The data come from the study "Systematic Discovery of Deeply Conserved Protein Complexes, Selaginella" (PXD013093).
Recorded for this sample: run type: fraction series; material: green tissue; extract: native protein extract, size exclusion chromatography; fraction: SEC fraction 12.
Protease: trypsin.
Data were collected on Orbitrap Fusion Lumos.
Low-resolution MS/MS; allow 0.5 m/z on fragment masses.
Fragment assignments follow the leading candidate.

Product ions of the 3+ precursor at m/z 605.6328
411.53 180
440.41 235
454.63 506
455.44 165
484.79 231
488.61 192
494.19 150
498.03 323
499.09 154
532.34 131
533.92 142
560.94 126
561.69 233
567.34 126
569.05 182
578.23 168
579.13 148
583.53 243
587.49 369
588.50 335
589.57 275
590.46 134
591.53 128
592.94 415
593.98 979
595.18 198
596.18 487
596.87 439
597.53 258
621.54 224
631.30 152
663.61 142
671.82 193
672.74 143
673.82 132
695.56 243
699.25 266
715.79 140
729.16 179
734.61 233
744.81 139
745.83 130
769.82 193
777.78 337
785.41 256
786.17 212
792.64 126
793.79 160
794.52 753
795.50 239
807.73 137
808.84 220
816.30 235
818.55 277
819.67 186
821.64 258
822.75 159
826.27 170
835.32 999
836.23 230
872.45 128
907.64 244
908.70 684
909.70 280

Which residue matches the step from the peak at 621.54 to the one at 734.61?
Peak-to-peak difference 113.07; matches leucine or isoleucine (L/I), residue mass 113.08.

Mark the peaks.
mz,ion
621.54,y5
734.61,y6 +L
821.64,y7 +S
411.53,y7++
908.70,y8 +S
592.94,y10++ +YI
631.30,b5
794.52,b6 +Y
907.64,b7 +I
454.63,b7++
498.03,b8++ +S
729.16,b12++
835.32,b14++ +LV
795.50,b6 isotope
822.75,y7 isotope
909.70,y8 isotope

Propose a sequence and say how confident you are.
RSEEEYISSLM[Oxidation]DLVK
Estimated confidence: 99%
Lower-ranked matches: nothing close

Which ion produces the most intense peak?
The signal at m/z 835.32 corresponds to b14++, namely the first 14 residues (RSEEEYISSLMDLV), charge 2+.